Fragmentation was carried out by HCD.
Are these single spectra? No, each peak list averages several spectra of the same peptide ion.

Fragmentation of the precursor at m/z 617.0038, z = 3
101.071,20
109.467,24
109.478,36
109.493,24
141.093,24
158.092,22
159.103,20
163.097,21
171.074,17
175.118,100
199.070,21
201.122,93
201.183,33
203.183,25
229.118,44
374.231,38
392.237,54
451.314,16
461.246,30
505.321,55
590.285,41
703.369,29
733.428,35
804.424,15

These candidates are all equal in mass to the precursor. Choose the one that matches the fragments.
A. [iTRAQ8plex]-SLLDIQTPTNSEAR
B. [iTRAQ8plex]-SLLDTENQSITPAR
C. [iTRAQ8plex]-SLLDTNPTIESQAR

C, which is [iTRAQ8plex]-SLLDTNPTIESQAR. Series b and y, matched ions: 4 for A, 4 for B and 8 for C.

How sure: secure, 99%
Fragment ions: 101.071 Q immonium | 158.092 y(1)-NH3+ | 175.118 y(1)+ | 201.122 LD-CO internal | 229.118 LD internal | 392.237 b(1)+ | 461.246 y(4)+ | 505.321 b(2)+ | 590.285 y(5)+ | 703.369 y(6)+ | 733.428 b(4)+ | 804.424 y(7)+